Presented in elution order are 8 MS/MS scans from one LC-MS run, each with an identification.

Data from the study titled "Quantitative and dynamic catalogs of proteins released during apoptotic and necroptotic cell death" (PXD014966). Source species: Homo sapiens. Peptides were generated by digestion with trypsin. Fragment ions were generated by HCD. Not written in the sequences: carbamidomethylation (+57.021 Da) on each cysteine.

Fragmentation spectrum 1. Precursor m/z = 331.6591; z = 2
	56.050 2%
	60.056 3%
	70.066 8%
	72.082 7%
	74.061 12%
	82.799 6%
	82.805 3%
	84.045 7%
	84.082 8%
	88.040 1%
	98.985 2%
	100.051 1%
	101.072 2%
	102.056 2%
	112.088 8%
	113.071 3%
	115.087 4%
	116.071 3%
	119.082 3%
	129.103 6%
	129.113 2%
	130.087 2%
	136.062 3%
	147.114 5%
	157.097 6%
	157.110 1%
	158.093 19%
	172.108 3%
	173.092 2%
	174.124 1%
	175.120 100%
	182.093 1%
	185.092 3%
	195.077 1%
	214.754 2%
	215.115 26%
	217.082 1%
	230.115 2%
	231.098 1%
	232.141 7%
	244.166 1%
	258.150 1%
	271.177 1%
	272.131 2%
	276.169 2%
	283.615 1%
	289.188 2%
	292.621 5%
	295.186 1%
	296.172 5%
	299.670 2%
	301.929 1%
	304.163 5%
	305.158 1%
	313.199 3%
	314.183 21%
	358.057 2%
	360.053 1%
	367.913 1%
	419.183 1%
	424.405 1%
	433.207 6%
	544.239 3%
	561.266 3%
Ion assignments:
147.114	y1
433.207	y4
561.266	y6
173.092	b2
230.115	b3
129.103	y1-H2O
130.087	y1-NH3
544.239	y6-NH3
272.131	y6-H2O^2+
74.061	a1
84.082	imm. K-NH3
88.040	imm. D
ID: TAGNDGK
Match confidence: probable
Modified residues: none; Elemental formula: C25H43N9O12

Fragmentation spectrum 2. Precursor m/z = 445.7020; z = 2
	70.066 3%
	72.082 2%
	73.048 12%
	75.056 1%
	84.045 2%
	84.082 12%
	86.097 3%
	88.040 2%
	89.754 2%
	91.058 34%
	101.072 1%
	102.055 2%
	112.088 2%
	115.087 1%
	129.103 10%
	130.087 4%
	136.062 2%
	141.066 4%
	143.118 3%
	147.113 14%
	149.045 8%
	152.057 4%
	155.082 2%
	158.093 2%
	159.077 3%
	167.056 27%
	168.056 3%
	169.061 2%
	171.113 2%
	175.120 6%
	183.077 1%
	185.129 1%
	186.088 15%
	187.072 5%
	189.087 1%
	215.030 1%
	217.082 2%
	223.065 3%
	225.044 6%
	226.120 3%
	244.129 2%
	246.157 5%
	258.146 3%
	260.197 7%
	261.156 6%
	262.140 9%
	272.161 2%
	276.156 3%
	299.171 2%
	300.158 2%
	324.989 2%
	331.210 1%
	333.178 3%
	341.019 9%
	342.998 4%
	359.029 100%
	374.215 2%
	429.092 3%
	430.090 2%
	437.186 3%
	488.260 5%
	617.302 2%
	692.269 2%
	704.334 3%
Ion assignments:
175.120	y1
246.157	y2
374.215	y3
488.260	y4
617.302	y5
704.334	y6
187.072	b2
158.093	y1-NH3
169.061	b2-H2O
159.077	a2
437.186	precursor-NH3^2+
84.045	imm. E-H2O
88.040	imm. D
101.072	imm. Q
102.055	imm. E
112.088	imm. R-NH3
ID: ADSENQAR
Match confidence: probable
Modified residues: none; Elemental formula: C33H55N13O16

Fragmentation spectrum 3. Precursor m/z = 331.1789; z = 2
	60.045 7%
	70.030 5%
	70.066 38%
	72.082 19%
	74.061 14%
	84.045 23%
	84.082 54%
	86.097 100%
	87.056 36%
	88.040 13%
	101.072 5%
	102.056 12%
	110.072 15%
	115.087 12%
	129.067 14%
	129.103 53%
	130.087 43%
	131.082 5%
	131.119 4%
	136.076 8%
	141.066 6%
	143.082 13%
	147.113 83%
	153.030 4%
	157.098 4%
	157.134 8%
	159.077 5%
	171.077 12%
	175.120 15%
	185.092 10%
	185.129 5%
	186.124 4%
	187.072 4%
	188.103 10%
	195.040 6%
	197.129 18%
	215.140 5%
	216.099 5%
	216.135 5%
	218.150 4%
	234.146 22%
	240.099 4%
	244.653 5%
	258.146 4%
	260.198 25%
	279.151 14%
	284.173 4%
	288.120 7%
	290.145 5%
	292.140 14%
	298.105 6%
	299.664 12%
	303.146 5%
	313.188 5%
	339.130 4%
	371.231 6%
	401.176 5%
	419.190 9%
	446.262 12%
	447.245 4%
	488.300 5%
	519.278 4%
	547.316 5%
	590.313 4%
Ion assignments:
147.113	y1
260.198	y2
446.262	y4
590.313	y6
159.077	b2
216.099	b3
129.103	y1-H2O
130.087	y1-NH3
371.231	y3-H2O
141.066	b2-H2O
131.082	a2
188.103	a3
60.045	imm. S
84.045	imm. E-H2O
84.082	imm. K-NH3
86.097	imm. L/I
102.056	imm. E
ID: ASGGEIK
Match confidence: probable
Modified residues: none; Elemental formula: C27H48N8O11

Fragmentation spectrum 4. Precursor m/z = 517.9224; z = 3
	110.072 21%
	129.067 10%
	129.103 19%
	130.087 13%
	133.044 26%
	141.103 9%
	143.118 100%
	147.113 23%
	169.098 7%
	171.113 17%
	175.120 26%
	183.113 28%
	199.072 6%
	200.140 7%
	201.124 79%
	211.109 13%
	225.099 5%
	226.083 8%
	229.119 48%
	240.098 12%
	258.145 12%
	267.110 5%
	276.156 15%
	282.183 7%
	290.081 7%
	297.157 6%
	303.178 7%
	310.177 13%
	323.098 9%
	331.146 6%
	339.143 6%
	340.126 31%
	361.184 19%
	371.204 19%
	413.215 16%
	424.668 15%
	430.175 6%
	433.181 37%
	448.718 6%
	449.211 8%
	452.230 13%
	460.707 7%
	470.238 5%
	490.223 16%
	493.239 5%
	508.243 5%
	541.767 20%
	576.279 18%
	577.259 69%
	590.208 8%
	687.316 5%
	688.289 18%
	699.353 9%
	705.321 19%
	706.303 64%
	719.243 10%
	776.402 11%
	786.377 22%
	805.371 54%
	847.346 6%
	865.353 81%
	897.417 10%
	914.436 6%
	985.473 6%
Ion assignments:
147.113	y1
276.156	y2
786.377	y8
914.436	y9
985.473	y10
493.239	y10^2+
541.767	y11^2+
470.238	b4
129.103	y1-H2O
130.087	y1-NH3
258.145	y2-H2O
897.417	y9-NH3
448.718	y9-H2O^2+
449.211	y9-NH3^2+
225.099	b2-H2O
226.083	b2-NH3
339.143	b3-H2O
340.126	b3-NH3
452.230	b4-H2O
282.183	internal-LPA
297.157	internal-PAQ
110.072	imm. H
ID: QNNLPAQSGSHAAEK
Match confidence: confident
Modified residues: none; Elemental formula: C63H102N22O24
Another precursor seems to contribute: GICEYHEK, charge 2, m/z 518.23; its peaks: b2 171.113, b3 331.146, y3 413.215, y4 576.279, y5 705.321, y6 865.353

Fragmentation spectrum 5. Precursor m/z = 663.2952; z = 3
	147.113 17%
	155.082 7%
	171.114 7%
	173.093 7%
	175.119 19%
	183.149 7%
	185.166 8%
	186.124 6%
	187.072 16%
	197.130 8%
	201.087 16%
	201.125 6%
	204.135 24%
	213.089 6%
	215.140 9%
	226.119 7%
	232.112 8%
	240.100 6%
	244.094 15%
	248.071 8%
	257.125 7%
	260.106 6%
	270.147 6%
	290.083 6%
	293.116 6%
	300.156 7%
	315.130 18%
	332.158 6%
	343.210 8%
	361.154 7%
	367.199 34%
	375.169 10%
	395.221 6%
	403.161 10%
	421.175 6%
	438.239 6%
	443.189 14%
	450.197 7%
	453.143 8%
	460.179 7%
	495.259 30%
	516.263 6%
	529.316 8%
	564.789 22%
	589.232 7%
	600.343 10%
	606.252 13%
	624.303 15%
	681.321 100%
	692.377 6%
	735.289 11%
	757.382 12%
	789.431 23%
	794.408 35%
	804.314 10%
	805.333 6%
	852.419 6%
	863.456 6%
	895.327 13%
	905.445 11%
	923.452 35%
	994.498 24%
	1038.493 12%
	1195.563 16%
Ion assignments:
147.113	y1
204.135	y2
367.199	y3
438.239	y4
495.259	y5
624.303	y6
681.321	y7
794.408	y8
923.452	y9
994.498	y10
187.072	b2
315.130	b3
443.189	b4
606.252	b5
735.289	b6
895.327	b7
186.124	y2-H2O
332.158	y7-H2O^2+
905.445	y9-H2O
589.232	b5-NH3
171.114	internal-VA
173.093	internal-AE-CO
201.087	internal-AE
232.112	internal-CV-CO
244.094	internal-DQ
257.125	internal-QQ
260.106	internal-CV
290.083	internal-EC
293.116	internal-YE
300.156	internal-VAE
403.161	internal-QYE-H2O
421.175	internal-QYE
453.143	internal-YEC
ID: ADQQYECVAEIGEGAYGK
Match confidence: confident
Modified residues: only the fixed ones; Elemental formula: C84H126N22O32S

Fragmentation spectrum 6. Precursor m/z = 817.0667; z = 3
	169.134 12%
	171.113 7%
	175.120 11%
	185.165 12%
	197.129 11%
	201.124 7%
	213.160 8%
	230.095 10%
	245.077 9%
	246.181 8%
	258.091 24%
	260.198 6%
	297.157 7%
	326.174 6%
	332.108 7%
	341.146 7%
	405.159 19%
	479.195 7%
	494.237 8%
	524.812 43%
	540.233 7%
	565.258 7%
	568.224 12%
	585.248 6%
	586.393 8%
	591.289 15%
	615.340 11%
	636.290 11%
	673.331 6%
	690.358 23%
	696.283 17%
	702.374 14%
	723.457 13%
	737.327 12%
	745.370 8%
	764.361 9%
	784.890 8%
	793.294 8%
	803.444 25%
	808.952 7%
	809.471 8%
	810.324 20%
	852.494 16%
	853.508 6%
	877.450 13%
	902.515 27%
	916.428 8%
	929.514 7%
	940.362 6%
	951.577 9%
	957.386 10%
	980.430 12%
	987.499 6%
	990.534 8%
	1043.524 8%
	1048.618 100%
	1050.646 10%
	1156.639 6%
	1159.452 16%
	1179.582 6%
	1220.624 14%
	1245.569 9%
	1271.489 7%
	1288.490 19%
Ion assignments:
246.181	y2
586.393	y5
723.457	y6
852.494	y7
1048.618	y9
524.812	y9^2+
258.091	b2
405.159	b3
568.224	b4
696.283	b5
810.324	b6
957.386	b7
1159.452	b9
1288.490	b10
793.294	b6-NH3
940.362	b7-NH3
230.095	a2
169.134	internal-PV-CO
185.165	internal-VL-CO
197.129	internal-PV
213.160	internal-VL
245.077	internal-DE
326.174	internal-PVE
332.108	internal-SDE
494.237	internal-VEHQ
591.289	internal-PVEHQ
690.358	internal-PVEHQV
ID: PCFYQNFSDEIPVEHQVLVK
Match confidence: probable
Modified residues: only the fixed ones; Elemental formula: C112H165N27O33S

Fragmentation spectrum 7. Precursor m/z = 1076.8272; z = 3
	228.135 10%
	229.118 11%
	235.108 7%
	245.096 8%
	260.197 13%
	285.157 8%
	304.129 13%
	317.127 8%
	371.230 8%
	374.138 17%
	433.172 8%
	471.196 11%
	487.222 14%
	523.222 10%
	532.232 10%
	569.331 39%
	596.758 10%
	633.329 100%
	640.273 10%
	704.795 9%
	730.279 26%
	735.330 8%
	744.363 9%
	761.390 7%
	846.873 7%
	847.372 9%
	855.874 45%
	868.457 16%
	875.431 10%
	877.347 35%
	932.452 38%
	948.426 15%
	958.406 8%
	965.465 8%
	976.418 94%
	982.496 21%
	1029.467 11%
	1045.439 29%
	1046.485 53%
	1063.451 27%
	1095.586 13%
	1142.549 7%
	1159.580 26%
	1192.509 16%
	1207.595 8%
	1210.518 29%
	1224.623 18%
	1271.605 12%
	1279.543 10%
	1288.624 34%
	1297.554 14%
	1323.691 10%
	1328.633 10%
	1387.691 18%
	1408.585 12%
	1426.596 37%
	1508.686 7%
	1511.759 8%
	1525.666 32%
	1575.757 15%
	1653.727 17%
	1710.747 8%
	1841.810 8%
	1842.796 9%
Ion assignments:
260.197	y2
633.329	y5
761.390	y6
875.431	y7
932.452	y8
1046.485	y9
1159.580	y10
1288.624	y11
1387.691	y12
1575.757	y14
471.196	b4
730.279	b7
877.347	b8
976.418	b9
1063.451	b10
532.232	b10^2+
1210.518	b11
1297.554	b12
1426.596	b13
1525.666	b14
1653.727	b15
1710.747	b16
855.874	b16^2+
371.230	y3-H2O
569.331	y5-CH4SO
744.363	y6-NH3
868.457	y8-CH4SO
982.496	y9-CH4SO
1029.467	y9-NH3
1095.586	y10-CH4SO
1142.549	y10-NH3
1224.623	y11-CH4SO
1271.605	y11-NH3
1323.691	y12-CH4SO
1511.759	y14-CH4SO
1508.686	y27-H2O^2+
958.406	b9-H2O
1045.439	b10-H2O
523.222	b10-H2O^2+
1192.509	b11-H2O
596.758	b11-H2O^2+
1279.543	b12-H2O
640.273	b12-H2O^2+
1408.585	b13-H2O
704.795	b13-H2O^2+
846.873	b16-H2O^2+
847.372	b16-NH3^2+
948.426	a9
228.135	internal-VQ
229.118	internal-EV
235.108	internal-SF
245.096	internal-PM(+15.99)
285.157	internal-VQG
317.127	internal-QGM
374.138	internal-PM(+15.99)E
487.222	internal-PM(+15.99)EI
ID: HGFESGDFVSFSEVQGMVELNGNQPM(+15.99)EIK
Match confidence: confident
Modified residues: oxidation on M26; Elemental formula: C140H210N36O48S2

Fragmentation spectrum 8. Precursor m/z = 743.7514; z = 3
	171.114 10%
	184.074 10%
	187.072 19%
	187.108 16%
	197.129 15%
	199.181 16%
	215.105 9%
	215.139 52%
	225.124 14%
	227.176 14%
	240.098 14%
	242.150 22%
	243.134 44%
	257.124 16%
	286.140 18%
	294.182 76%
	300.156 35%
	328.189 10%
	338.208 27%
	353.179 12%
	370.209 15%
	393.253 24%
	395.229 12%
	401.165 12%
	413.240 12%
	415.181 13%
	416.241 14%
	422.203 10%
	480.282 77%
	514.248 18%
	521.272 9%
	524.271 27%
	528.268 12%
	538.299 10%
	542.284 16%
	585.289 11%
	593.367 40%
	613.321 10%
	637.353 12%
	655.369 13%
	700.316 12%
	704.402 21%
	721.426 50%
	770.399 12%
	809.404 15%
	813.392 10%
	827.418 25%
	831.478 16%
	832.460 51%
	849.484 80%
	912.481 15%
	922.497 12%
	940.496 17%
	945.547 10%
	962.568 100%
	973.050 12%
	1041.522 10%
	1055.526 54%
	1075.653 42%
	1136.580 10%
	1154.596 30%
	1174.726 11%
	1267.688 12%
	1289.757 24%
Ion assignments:
294.182	y2
393.253	y3
197.129	y3^2+
480.282	y4
593.367	y5
721.426	y6
849.484	y7
962.568	y8
1075.653	y9
1174.726	y10
1289.757	y11
243.134	b2
413.240	b4
542.284	b5
655.369	b6
770.399	b7
827.418	b8
940.496	b9
1055.526	b10
1154.596	b11
1267.688	b12
704.402	y6-NH3
831.478	y7-H2O
832.460	y7-NH3
416.241	y7-H2O^2+
945.547	y8-NH3
225.124	b2-H2O
338.208	b3-H2O
395.229	b4-H2O
524.271	b5-H2O
637.353	b6-H2O
809.404	b8-H2O
922.497	b9-H2O
1136.580	b11-H2O
215.139	a2
171.114	internal-LG
187.072	internal-GE
187.108	internal-SV
199.181	internal-LL-CO
215.105	internal-DV
227.176	internal-LL
242.150	internal-LQ
257.124	internal-QQ
286.140	internal-LDG
300.156	internal-LGE
328.189	internal-IDV
370.209	internal-LQQ
401.165	internal-DGID
415.181	internal-GELD
ID: ELLGELDGIDVLLQQLSVFK
Match confidence: confident
Modified residues: none; Elemental formula: C102H169N23O32